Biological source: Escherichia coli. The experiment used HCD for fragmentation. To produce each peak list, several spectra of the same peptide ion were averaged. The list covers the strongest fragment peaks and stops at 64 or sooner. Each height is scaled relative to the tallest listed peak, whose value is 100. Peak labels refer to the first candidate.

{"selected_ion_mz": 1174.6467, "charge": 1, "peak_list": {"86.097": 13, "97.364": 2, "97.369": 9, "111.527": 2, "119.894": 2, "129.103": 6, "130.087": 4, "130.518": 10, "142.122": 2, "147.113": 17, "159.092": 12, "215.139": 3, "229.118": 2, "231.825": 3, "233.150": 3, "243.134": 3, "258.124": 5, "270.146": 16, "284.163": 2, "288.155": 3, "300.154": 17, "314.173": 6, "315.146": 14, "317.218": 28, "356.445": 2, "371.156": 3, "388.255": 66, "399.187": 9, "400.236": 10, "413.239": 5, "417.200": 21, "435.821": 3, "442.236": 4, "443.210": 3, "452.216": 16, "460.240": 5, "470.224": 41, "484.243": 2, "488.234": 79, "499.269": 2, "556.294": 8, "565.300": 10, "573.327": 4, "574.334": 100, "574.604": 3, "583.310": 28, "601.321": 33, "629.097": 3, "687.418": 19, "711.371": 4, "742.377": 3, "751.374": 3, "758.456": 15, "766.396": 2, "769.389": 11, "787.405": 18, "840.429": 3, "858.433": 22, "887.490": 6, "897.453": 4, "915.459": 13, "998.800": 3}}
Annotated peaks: 147.113 [y1] | 317.218 [y3] | 388.255 [y4] | 574.334 [y5] | 687.418 [y6] | 758.456 [y7] | 887.490 [y8] | 288.155 [b3] | 417.200 [b4] | 488.234 [b5] | 601.321 [b6] | 787.405 [b7] | 858.433 [b8] | 915.459 [b9] | 129.103 [y1-H2O] | 470.224 [b5-H2O] | 583.310 [b6-H2O] | 769.389 [b7-H2O] | 840.429 [b8-H2O] | 897.453 [b9-H2O] | 460.240 [a5] | 573.327 [a6] | 229.118 [internal-VE] | 258.124 [internal-WA] | 300.154 [internal-VEA] | 314.173 [internal-EAI] | 315.146 [internal-WAG] | 413.239 [internal-VEAI] | 86.097 [imm. L/I] | 159.092 [imm. W]
Call: STVEAIWAGIK
ID confidence: 99%
PTMs: none; Intensity explained: 80%; Cleavages seen: 8 of 10; From protein: Aspartate--ammonia ligase (asnA, P00963); Residues: 135-145; Taxon: Escherichia coli; Order taken from the database: S1-V3